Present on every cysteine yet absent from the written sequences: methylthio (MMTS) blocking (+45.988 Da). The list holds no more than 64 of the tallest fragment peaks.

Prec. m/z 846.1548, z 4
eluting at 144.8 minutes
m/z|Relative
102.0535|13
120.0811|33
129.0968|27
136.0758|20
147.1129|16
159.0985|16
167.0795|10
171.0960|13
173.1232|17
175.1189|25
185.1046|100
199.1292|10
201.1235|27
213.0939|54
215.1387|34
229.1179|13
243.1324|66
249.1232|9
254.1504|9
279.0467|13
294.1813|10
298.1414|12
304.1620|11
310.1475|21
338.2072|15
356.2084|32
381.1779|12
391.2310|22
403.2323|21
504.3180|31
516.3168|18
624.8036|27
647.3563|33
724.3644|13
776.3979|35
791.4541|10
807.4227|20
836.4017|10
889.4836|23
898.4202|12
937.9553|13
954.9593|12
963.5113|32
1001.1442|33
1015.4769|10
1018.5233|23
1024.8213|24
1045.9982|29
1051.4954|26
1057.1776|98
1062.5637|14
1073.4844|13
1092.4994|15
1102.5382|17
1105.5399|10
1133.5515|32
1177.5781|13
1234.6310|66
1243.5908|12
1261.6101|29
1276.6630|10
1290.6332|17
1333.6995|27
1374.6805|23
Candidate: DPPAGPEKEQELSEEDKQLQDELEMLVER
Probability: 99%
Formula: C142H229N37O56S
Theoretical neutral mass: 3380.5930 Da
Precursor neutral mass: 3380.590 Da
Order not fixed by the main ion series: D1-P2, G5-E11, S13-E14, E15-Q18
Identified fragments:
102.05	imm. E
175.12	y1
304.16	y2
381.18	b4
403.23	y3
516.32	y4
647.36	y5
776.40	y6
807.42	y13-NH3 2+
889.48	y7
937.96	y15 2+
1001.14	y25 3+
1018.52	y8
1024.82	y26 3+
1046.00	y17 2+
1057.18	y27 3+
1102.54	y18 2+
1133.55	y9
1243.59	y10-H2O
1261.61	y10
1374.68	y11

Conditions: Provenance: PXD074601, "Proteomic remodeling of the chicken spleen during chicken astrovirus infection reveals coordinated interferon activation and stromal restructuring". Derived from Gallus gallus. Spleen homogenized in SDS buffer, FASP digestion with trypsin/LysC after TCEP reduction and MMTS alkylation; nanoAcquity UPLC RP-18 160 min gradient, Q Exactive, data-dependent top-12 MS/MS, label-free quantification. The sample: strain: specific-pathogen-free White Leghorn; material: spleen; time: 4 days post-infection. The digestion used trypsin. Mass spectrometer: Q Exactive.